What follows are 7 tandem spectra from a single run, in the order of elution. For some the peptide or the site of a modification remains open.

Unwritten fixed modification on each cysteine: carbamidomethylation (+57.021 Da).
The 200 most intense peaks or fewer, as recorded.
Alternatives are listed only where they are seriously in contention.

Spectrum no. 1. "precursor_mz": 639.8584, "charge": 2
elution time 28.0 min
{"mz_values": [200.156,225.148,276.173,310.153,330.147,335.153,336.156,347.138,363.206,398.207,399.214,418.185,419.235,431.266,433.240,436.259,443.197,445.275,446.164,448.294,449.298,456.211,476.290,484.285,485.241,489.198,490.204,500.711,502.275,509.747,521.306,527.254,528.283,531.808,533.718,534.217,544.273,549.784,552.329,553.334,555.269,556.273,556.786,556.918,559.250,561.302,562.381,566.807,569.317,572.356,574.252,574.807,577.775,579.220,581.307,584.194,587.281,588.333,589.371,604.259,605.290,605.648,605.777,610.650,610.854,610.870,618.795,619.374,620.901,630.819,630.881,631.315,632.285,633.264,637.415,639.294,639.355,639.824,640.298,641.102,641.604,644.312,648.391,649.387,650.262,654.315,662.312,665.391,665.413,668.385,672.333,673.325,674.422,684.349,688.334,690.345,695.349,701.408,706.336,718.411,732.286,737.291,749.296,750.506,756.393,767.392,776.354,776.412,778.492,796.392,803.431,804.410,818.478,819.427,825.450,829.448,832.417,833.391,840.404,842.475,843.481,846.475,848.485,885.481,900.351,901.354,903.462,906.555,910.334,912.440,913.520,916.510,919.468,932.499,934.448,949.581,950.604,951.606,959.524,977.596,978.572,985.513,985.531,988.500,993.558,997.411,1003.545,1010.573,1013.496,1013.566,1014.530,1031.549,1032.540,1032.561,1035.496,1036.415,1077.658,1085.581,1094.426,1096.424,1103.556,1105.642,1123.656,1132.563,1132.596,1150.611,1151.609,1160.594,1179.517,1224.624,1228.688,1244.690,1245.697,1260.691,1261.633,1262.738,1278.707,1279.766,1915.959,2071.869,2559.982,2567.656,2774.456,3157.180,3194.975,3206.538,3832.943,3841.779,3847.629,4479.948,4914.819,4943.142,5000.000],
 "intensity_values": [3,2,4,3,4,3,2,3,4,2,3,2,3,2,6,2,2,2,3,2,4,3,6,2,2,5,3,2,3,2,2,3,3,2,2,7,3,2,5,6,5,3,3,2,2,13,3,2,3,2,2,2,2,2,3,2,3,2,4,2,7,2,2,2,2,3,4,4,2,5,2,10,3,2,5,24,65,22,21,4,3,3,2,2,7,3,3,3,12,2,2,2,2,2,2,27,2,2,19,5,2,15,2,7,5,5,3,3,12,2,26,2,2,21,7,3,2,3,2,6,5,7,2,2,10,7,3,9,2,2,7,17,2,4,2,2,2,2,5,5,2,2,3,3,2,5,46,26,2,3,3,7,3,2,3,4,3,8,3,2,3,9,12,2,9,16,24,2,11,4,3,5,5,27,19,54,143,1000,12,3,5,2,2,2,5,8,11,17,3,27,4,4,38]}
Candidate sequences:
- KFSLLEQNATK - highly likely
Modifications: none
Elemental formula: C57H95N15O18
Measured neutral mass: 1277.702 Da
Residues whose order the peaks leave open: N8-A9
Labelled peaks: 276.173 b2, 363.206 b3, 433.240 y4, 448.294 a4, 476.290 b4, 502.275 y9++, 544.273 y5-NH3, 561.302 y5, 566.807 b10++, 589.371 b5, 672.333 y6-H2O, 673.325 y6-NH3, 690.345 y6, 718.411 b6, 803.431 y7, 818.478 a7, 829.448 b7-NH3, 846.475 b7, 916.510 y8, 985.531 y9-H2O, 1003.545 y9, 1014.530 b9-NH3, 1031.549 b9, 1032.561 b9 isotope, 1132.596 b10, 1150.611 y10, 1278.707 prec
Likely co-fragmented peptide: RLPANLIQAQR/2 at m/z 640.39, with 552.329 b5, 665.413 b6, 778.492 b7, 906.555 b8, 913.520 y8, 977.596 b9, 1010.573 y9, 1123.656 y10

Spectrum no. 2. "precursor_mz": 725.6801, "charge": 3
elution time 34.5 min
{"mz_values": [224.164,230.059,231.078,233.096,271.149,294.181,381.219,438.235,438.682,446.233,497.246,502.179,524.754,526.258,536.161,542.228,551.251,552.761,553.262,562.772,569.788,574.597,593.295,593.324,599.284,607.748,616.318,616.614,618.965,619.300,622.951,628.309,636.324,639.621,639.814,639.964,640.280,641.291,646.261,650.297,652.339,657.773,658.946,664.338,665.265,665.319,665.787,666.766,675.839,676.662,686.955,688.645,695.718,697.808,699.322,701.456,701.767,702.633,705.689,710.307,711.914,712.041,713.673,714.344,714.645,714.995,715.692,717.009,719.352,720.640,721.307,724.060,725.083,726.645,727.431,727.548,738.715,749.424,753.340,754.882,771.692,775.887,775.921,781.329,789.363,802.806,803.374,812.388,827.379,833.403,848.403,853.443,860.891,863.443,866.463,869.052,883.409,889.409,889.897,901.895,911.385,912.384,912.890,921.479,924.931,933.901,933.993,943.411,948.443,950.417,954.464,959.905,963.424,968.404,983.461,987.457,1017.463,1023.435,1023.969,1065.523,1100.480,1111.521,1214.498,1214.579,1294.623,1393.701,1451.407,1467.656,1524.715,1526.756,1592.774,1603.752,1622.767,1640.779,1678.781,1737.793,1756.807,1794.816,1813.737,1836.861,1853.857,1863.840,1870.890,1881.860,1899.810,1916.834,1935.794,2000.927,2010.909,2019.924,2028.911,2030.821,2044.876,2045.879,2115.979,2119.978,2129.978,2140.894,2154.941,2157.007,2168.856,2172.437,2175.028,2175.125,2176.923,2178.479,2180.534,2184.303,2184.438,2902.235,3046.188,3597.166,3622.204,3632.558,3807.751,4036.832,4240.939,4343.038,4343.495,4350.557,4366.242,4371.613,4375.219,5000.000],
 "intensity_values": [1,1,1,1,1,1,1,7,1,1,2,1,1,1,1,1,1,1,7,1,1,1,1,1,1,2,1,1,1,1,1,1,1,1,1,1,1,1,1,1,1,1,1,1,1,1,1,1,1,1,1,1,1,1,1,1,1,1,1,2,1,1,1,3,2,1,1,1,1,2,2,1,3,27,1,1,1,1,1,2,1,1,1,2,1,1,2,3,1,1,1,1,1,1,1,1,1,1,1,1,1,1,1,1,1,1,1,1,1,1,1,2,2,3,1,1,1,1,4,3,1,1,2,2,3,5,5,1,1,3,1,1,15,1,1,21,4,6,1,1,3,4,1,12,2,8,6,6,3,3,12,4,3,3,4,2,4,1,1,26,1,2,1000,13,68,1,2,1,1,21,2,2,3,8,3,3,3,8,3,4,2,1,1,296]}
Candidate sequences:
- RNPERPWETQVNDDGSFK - about even
Measured neutral mass: 2174.018 Da
Labelled peaks: 271.149 b2, 294.181 y2, 381.219 y3, 438.235 y4, 497.246 b4, 524.754 b8-NH3++, 553.262 y5, 636.324 b5-NH3, 753.340 y13-NH3++, 803.374 b13-NH3++, 860.891 b14-NH3++, 889.409 b15-NH3++, 1065.523 b8, 1294.623 b10, 1393.701 b11, 1622.767 b13, 1678.781 y14, 1737.793 b14, 1794.816 b15, 1853.857 a16, 1863.840 b16-H2O, 1881.860 b16, 2000.927 y17-H2O, 2010.909 b17-H2O, 2028.911 b17, 2175.028 prec

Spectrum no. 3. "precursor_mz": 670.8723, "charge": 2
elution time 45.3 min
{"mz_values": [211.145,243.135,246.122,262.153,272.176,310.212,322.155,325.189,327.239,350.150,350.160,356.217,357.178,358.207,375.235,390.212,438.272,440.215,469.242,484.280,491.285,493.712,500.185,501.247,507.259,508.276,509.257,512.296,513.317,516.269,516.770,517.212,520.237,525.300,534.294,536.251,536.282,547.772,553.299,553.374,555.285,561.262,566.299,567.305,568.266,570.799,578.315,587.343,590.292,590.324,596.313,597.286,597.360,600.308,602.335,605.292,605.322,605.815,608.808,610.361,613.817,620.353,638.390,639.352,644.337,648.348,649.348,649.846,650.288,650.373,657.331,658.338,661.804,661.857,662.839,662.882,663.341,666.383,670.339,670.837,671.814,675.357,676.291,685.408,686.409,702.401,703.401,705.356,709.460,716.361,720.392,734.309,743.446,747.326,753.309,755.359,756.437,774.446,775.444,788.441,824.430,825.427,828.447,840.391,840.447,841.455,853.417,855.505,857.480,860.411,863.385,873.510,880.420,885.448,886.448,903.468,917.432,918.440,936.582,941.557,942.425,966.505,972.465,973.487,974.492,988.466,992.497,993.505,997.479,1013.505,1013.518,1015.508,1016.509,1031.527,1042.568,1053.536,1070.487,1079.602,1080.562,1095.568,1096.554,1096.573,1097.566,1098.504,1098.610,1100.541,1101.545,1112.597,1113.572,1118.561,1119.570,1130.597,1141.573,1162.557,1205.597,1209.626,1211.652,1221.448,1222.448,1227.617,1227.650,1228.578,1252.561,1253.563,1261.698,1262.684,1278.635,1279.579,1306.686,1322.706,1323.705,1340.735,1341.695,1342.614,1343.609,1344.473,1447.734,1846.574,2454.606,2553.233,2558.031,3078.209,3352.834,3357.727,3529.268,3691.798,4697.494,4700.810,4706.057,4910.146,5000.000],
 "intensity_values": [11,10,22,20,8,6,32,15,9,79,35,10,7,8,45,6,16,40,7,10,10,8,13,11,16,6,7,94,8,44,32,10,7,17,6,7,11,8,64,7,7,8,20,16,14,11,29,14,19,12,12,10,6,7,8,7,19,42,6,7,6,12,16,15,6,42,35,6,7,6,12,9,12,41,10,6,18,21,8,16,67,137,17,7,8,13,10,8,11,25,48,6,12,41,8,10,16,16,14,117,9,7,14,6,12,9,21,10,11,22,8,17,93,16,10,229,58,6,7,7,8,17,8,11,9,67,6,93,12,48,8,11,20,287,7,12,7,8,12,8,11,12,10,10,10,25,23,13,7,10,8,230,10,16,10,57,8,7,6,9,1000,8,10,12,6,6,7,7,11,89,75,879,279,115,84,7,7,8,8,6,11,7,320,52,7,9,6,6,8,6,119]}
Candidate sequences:
- IPVQDLYHLSR - almost certain
Modifications: none
Elemental formula: C61H97N17O17
Measured neutral mass: 1339.730 Da
Residues whose order the peaks leave open: S10-R11
Labelled peaks: 211.145 b2, 262.153 y2, 310.212 b3, 325.189 PVQ internal, 357.178 QDL internal, 358.207 y3-NH3, 375.235 y3, 438.272 b4, 440.215 PVQD internal, 501.247 YHLS internal, 507.259 y8-H2O++, 512.296 y4, 516.269 y8++, 516.770 y8++ isotope, 520.237 QDLY internal, 525.300 a5, 553.299 b5, 605.322 y10-H2O++, 605.815 y10-NH3++, 638.390 a6, 661.857 prec-H2O++, 666.383 b6, 675.357 y5, 716.361 PVQDLY internal, 788.441 y6, 903.468 y7, 966.505 b8, 1013.518 y8-H2O, 1031.527 y8, 1079.602 b9, 1112.597 y9-H2O, 1113.572 y9-NH3, 1130.597 y9, 1209.626 y10-H2O, 1227.650 y10, 1340.735 prec
Likely co-fragmented peptide: YWLCAASGSSIK/2 at m/z 671.83, with 350.150 b2, 491.285 y5, 578.315 y6, 649.348 y7, 720.392 y8, 880.420 y9, 993.505 y10

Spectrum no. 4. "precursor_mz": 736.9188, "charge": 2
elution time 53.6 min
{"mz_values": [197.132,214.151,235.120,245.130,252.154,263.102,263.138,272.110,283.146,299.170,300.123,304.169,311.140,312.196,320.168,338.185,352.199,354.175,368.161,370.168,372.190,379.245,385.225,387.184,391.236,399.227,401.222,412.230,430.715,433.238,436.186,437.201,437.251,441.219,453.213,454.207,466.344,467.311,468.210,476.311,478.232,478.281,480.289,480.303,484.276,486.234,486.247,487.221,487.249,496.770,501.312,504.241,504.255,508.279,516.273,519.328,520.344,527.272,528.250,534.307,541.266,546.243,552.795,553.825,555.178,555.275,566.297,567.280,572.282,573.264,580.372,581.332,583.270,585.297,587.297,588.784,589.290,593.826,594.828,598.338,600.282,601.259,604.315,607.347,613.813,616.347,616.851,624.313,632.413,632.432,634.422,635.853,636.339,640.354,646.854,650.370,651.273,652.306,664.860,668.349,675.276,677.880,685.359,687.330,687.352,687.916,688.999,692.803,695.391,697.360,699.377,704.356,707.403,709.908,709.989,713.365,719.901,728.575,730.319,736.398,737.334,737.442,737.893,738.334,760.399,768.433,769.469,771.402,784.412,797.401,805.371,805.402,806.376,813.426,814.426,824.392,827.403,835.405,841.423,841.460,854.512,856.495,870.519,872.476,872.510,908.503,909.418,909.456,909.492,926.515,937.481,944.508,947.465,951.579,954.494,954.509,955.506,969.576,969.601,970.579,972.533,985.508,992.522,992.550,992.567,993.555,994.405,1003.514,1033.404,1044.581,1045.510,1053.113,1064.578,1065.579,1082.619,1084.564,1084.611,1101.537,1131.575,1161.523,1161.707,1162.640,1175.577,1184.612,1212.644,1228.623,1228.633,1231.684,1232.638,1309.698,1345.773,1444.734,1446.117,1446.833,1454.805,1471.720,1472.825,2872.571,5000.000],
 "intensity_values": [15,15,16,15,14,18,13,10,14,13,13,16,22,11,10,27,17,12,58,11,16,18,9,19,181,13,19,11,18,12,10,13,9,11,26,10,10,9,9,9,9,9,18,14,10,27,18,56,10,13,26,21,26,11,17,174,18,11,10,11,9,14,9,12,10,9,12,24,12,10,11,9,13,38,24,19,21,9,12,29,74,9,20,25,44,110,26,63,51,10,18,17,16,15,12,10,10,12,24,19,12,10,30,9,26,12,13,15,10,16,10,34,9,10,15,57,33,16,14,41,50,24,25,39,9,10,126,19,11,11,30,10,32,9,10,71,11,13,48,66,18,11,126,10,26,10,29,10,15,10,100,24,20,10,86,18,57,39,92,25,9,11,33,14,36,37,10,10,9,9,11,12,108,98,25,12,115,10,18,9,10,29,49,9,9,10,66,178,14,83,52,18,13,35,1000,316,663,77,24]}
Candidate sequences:
- QIFDVTHIKPFK - almost certain
Modifications: none
Elemental formula: C71H109N17O17
Measured neutral mass: 1471.823 Da
Residues whose order the peaks leave open: Q1-I2, P10-K12
Labelled peaks: 214.151 a2, 338.185 VTH internal, 352.199 THI internal, 372.190 b3-NH3, 379.245 HIK internal, 391.236 y3, 486.234 b4-H2O, 487.221 b4-NH3, 504.241 b4, 519.328 y4, 534.307 y9-NH3++, 581.332 b10-H2O++, 585.297 b5-H2O, 607.347 y10-H2O++, 616.347 y10++, 616.851 y10++ isotope, 632.413 y5, 687.330 b6-NH3, 704.356 b6, 769.469 y6, 813.426 a7, 824.392 b7-NH3, 841.423 b7, 870.519 y7, 926.515 a8, 937.481 b8-NH3, 951.579 y8-H2O, 954.509 b8, 969.576 y8, 970.579 y8 isotope, 1064.578 b9-H2O, 1065.579 b9-H2O isotope, 1082.619 b9, 1084.611 y9, 1162.640 b10-NH3, 1231.684 y10, 1309.698 b11-NH3, 1472.825 prec

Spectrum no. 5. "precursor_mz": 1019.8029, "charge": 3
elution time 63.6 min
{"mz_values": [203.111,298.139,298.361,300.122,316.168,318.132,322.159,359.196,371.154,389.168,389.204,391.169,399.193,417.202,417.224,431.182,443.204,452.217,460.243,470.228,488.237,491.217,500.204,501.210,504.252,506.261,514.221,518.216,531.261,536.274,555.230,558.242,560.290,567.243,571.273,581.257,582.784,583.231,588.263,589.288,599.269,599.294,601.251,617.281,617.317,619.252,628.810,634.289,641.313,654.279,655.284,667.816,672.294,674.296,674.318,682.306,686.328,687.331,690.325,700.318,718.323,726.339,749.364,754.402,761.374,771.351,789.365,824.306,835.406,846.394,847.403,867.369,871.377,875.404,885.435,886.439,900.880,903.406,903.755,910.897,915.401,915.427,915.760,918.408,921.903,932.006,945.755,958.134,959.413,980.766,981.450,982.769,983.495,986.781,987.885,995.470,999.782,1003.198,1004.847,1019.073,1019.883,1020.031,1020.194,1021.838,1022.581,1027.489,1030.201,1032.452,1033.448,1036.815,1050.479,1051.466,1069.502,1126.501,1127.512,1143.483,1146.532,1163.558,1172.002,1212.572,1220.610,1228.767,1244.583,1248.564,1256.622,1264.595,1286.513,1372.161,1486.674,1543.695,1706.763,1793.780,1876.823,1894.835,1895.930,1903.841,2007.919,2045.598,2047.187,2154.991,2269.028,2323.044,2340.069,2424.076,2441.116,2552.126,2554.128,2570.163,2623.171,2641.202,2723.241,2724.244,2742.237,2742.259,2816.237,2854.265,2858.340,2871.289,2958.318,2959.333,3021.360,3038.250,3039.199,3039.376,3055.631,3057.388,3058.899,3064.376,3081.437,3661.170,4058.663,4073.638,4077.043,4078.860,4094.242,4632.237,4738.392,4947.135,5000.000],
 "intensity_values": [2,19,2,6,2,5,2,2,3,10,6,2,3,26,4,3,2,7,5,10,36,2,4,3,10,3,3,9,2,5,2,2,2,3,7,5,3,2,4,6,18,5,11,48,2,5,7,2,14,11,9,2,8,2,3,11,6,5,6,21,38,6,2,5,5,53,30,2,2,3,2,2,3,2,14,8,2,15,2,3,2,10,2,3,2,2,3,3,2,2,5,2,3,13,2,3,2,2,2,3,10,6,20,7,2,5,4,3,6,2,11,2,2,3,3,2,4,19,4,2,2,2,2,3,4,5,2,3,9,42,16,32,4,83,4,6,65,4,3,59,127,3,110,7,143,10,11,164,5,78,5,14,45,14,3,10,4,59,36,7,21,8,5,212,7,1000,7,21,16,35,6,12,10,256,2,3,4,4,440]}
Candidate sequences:
- VSETAETANFITSYGDDGQSVMLHSNQR - almost certain
Modifications: none
Elemental formula: C127H197N37O49S
Measured neutral mass: 3056.387 Da
Residues whose order the peaks leave open: G18-Q19, S20-V21, N26-R28
Labelled peaks: 298.139 b3-H2O, 300.122 SET-H2O internal, 318.132 SET internal, 389.168 SETA internal, 389.204 a4, 399.193 b4-H2O, 417.202 b4, 417.224 y3, 460.243 a5, 470.228 b5-H2O, 488.237 b5, 504.252 y4, 536.274 y9++, 599.269 b6-H2O, 617.281 b6, 628.810 y11++, 641.313 y5, 686.328 y12++, 700.318 b7-H2O, 718.323 b7, 754.402 y6, 771.351 b8-H2O, 789.365 b8, 885.435 y7, 886.439 y7 isotope, 903.406 b9, 986.781 y27+++, 995.470 y18-H2O++, 1032.452 b10-H2O, 1033.448 b10-NH3, 1050.479 b10, 1126.501 y20-NH3++, 1146.532 b11-NH3, 1163.558 b11, 1256.622 y11, 1264.595 b12, 1486.674 y13, 1543.695 y14, 1706.763 y15, 1793.780 y16, 1876.823 y17-H2O, 1894.835 y17, 2007.919 y18, 2154.991 y19, 2269.028 y20, 2323.044 y21-NH3, 2340.069 y21, 2424.076 y22-NH3, 2441.116 y22, 2552.126 y23-H2O, 2554.128 b24, 2570.163 y23, 2623.171 b25-H2O, 2641.202 b25, 2724.244 y25-H2O, 2742.237 y25, 2854.265 y26-NH3, 2871.289 y26, 2958.318 y27, 2959.333 y27 isotope, 3057.388 prec

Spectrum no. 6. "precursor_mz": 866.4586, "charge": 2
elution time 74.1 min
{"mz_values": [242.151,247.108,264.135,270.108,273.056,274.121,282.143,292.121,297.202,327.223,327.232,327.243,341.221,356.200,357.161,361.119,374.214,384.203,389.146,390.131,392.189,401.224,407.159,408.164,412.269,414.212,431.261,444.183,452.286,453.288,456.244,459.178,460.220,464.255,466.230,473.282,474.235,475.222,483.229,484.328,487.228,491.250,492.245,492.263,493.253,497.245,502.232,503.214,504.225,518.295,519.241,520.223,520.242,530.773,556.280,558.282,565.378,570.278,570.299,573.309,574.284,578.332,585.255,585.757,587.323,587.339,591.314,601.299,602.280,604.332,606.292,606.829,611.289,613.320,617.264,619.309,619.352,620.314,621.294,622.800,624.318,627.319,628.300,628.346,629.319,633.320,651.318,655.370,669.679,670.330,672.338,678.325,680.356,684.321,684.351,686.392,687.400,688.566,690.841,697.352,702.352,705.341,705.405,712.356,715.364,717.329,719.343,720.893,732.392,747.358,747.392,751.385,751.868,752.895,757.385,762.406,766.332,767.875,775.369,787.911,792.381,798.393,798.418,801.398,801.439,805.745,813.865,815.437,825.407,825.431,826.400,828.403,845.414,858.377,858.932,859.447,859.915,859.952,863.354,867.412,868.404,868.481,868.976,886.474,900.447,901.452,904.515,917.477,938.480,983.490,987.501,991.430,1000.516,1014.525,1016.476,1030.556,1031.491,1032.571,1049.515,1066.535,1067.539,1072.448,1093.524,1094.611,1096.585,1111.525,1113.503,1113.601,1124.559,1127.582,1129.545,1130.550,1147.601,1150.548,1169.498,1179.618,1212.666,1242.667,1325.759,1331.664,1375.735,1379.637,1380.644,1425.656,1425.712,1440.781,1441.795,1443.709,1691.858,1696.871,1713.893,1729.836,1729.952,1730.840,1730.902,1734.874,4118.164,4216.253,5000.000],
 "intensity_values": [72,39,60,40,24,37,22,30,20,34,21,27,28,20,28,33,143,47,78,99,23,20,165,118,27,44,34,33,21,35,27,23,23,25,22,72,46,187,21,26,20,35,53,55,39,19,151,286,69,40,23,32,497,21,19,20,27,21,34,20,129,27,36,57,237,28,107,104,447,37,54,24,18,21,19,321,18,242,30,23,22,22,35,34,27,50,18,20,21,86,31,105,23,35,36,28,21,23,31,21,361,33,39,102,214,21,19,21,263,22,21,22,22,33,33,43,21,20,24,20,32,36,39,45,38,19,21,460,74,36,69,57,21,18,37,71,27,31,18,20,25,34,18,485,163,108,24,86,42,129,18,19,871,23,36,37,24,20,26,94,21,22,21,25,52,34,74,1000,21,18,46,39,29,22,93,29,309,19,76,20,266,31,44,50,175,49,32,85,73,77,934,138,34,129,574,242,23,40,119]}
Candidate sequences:
- QYDLVINALDNVQAR - almost certain
Modifications: none
Elemental formula: C75H122N22O25
Measured neutral mass: 1730.903 Da
Residues whose order the peaks leave open: Q1-Y2, Q13-R15
Labelled peaks: 264.135 a2, 274.121 b2-H2O, 374.214 y3, 389.146 b3-H2O, 390.131 b3-NH3, 407.159 b3, 473.282 y4, 491.250 YDLV internal, 492.245 y9-NH3++, 502.232 b4-H2O, 503.214 b4-NH3, 520.242 b4, 570.299 y5-NH3, 587.323 y5, 591.314 a5, 601.299 b5-H2O, 602.280 b5-NH3, 619.309 b5, 620.314 b5 isotope, 702.352 y6, 715.364 b6-NH3, 720.893 y13++, 732.392 b6, 798.418 y7-NH3, 815.437 y7, 886.474 y8, 900.447 b8-NH3, 901.452 b8-NH3 isotope, 917.477 b8, 983.490 y9-NH3, 1000.516 y9, 1030.556 b9, 1113.601 y10, 1127.582 b10-H2O, 1212.666 y11, 1325.759 y12, 1440.781 y13, 1441.795 y13 isotope
Likely co-fragmented peptide: LGAIPIPGGEYMLDCK/2 at m/z 867.44, with 242.151 b3, 452.286 b5, 1072.448 y9, 1169.498 y10, 1379.637 y12

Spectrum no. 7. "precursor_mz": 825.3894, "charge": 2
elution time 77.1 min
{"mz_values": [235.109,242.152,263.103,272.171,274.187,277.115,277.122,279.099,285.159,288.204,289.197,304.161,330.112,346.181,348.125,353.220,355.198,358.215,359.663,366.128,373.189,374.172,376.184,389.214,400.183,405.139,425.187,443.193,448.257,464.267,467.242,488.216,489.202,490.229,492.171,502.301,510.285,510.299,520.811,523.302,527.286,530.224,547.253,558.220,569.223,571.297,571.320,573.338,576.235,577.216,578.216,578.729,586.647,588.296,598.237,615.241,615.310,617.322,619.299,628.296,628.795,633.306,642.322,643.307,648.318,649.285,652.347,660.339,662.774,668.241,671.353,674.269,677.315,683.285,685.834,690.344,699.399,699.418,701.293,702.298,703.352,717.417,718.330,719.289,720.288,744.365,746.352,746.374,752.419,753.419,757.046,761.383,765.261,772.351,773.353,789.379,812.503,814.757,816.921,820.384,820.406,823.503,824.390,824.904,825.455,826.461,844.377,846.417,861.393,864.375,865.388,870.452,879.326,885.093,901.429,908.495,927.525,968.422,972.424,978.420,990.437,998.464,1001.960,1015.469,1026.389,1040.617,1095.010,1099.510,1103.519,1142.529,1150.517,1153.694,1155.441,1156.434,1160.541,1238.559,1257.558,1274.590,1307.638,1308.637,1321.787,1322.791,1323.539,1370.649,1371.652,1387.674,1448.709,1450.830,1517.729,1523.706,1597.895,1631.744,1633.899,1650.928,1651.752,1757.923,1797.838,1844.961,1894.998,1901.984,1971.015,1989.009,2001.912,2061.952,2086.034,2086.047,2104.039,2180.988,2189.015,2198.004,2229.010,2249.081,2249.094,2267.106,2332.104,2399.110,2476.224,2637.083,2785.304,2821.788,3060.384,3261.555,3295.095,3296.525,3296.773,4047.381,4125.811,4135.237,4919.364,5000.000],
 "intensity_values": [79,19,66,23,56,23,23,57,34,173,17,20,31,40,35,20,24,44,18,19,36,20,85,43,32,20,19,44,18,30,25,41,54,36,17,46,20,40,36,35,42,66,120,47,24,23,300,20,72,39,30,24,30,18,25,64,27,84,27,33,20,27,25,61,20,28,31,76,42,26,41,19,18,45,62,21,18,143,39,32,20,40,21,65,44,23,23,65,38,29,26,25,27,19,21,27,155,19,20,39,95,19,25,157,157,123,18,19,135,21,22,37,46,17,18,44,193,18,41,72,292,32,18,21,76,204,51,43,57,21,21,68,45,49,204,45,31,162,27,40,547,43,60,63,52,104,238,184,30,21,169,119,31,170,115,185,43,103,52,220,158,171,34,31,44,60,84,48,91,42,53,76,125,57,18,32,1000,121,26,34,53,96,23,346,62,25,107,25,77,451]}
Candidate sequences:
- DFLNGLEDEDIDVR - almost certain
Modifications: none
Elemental formula: C70H108N18O28
Measured neutral mass: 1648.764 Da
Residues whose order the peaks leave open: D1-F2, V13-R14
Labelled peaks: 235.109 a2, 263.103 b2, 274.187 y2, 376.184 b3, 389.214 y3, 490.229 b4, 502.301 y4, 530.224 b5-NH3, 547.253 b5, 617.322 y5, 642.322 b6-H2O, 643.307 b6-NH3, 660.339 b6, 685.834 y12-NH3++, 746.374 y6, 761.383 a7, 772.351 b7-NH3, 789.379 b7, 844.377 y7-NH3, 861.393 y7, 972.424 y8-H2O, 990.437 y8, 1103.519 y9, 1142.529 y10-H2O, 1160.541 y10, 1257.558 y11-NH3, 1274.590 y11, 1370.649 y12-NH3, 1371.652 y12-NH3 isotope, 1387.674 y12, 1517.729 y13-NH3

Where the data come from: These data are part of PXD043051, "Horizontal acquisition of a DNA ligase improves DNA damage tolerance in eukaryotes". The sample material stems from Adineta vaga. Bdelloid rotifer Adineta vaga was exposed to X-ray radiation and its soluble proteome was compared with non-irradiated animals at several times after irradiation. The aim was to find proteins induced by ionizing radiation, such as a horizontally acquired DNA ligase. The peptides result from digestion with trypsin. What were the spectra measured on? timsTOF Pro.